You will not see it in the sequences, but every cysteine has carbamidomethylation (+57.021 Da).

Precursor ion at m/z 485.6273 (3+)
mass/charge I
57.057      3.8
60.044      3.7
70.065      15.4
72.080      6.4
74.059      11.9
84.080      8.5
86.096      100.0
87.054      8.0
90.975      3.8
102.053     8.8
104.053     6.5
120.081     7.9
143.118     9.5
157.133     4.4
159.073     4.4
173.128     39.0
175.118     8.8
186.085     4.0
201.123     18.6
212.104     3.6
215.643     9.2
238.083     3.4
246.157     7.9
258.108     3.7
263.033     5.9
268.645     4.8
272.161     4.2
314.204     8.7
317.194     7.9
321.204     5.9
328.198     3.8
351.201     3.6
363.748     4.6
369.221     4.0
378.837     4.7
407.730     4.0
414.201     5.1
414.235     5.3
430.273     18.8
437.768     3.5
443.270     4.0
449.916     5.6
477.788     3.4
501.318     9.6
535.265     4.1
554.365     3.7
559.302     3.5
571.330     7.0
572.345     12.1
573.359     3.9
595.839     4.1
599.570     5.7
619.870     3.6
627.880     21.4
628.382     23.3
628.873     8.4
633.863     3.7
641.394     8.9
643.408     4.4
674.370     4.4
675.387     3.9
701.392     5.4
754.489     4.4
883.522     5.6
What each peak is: [(60.044, "a1+"), (86.096, "immonium L/I"), (87.054, "immonium N"), (173.128, "a2+"), (175.118, "y1+"), (201.123, "b2+"), (215.643, "y4++"), (246.157, "y2+"), (314.204, "b3+"), (317.194, "y3+"), (321.204, "b6++"), (328.198, "int(NK[+14.0157]A)"), (351.201, "y7++"), (430.273, "y4+"), (443.270, "y9++"), (477.788, "b9++"), (501.318, "y5+"), (571.330, "y11++"), (572.345, "y6+"), (627.880, "y12++"), (628.382, "y12++ isotope"), (641.394, "b6+"), (701.392, "y7+"), (754.489, "b7+"), (883.522, "b8+")]
Candidate sequences: {"SLLNK[+14.0157]AIEAALAAR": "85%"}
Mods: methylation on K5; Molecular formula: C64H115N19O19; Theoretical neutral mass: 1453.8617 Da; Mass error: -1.1 ppm; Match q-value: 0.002; Source protein: Delta-1-pyrroline-5-carboxylate dehydrogenase, mitochondrial (ALDH4A1, P30038); Neutral mass: 1453.860 Da; Order not shown by the fragments: S1-L2, N4-K5

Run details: The analysed material came from Homo sapiens. Sample conditions: material: kidney explant tissue (formalin-fixed paraffin-embedded); clinical group: diabetic kidney disease. Protease: trypsin. Note that the data were acquired on 6550 iFunnel Q-TOF LC/MS with CID fragmentation.